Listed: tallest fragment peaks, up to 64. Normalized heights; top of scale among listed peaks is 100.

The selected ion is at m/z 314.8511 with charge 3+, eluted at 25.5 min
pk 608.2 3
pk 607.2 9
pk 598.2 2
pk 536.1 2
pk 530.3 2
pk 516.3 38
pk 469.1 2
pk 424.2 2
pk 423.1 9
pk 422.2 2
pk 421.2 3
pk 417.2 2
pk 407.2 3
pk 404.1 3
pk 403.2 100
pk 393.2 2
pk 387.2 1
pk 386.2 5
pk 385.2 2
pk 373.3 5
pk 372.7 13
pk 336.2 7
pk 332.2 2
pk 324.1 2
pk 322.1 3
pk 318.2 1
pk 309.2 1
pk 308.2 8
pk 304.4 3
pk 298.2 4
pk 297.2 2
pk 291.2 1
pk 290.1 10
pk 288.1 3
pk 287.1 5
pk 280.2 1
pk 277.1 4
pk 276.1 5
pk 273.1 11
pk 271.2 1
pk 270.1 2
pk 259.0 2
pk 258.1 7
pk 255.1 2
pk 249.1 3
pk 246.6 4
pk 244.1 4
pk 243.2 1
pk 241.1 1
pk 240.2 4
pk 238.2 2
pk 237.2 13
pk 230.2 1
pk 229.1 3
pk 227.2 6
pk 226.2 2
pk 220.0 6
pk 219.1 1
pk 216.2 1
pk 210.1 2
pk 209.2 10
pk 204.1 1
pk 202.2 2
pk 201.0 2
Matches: {"VVHAIFEK": "90%"}
PTMs: none
Theoretical neutral mass: 941.5335 Da
Mass error: -2.1 ppm
Intensity explained: 18%
Cleavages seen: 5 of 7
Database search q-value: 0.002
Protein match: Uncharacterized protein YbxB (ybxB, P37872)
Location: 142-149
Protein's organism: Bacillus subtilis
Observed mass: 941.531 Da
Order not shown by the fragments: E7-K8
Ions assigned:
y2-H2O: 258.1
y2: 276.1
a3: 308.2
b3: 336.2
y6++: 372.7
b4: 407.2
y3: 423.1
y3 M+1: 424.2
y4: 536.1
y5: 607.2
y5 M+1: 608.2

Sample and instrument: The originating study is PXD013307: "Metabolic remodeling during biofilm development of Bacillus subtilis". Organism of origin: Bacillus subtilis subsp. subtilis NCIB 3610 = ATCC 6051 = DSM 10. The sample: strain: NCIB 3610; material: pellicle biofilm cells; time: 32 h. Digestion: trypsin. Fragmented by HCD. Low-resolution MS/MS; allow 0.5 m/z on fragment masses.